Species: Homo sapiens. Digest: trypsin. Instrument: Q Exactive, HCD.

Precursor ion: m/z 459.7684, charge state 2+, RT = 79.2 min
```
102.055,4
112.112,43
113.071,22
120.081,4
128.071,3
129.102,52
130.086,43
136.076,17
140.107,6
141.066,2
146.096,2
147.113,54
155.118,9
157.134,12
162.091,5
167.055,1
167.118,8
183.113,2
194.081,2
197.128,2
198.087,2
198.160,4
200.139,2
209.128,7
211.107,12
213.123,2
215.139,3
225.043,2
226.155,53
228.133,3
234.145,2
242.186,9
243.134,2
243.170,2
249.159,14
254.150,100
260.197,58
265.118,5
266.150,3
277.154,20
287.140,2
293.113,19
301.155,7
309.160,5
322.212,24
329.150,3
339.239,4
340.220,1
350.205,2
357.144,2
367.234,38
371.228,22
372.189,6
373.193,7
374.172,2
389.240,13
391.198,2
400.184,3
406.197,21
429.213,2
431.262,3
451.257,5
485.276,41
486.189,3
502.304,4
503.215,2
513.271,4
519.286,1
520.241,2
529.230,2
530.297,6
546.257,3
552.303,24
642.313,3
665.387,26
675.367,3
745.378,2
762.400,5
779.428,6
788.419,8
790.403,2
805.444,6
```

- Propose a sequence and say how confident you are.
  [Delta:H(2)C(2)]-LNLYELK
Estimated probability: 90%

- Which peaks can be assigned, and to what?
  b2 = 254.150; y2 = 260.197; y1 = 147.113; a2 = 226.155; y1-H2O = 129.102; a1 = 112.112; y1-NH3 = 130.086; b3 = 367.234; y5 = 665.387; y4 = 552.303; y3-H2O = 371.228; int(LYE) = 406.197; int(LY) = 277.154; int(YE) = 293.113; Imm-Y = 136.076; int(LY-CO) = 249.159; y3 = 389.240; y2-H2O = 242.186; b1 = 140.107; y6 = 779.428; b4 = 530.297; int(YE-CO) = 265.118; y6-NH3 = 762.400; parent-NH3^2 = 451.257; a4 = 502.304; Imm-E = 102.055; b4-NH3 = 513.271; a3 = 339.239; int(NL) = 228.133; b5-NH3 = 642.313; int(EL-CO) = 215.139; y2-NH3 = 243.170; int(NL-CO) = 200.139; int(NLY) = 391.198; int(NLYE) = 520.241; int(EL) = 243.134; b3-NH3 = 350.205

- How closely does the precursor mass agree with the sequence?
  The theoretical m/z is 459.7684, which gives an error of 0.0 ppm.

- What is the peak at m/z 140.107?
  The peak at m/z 140.107 belongs to b1, i.e. the first residue (L), charge 1+.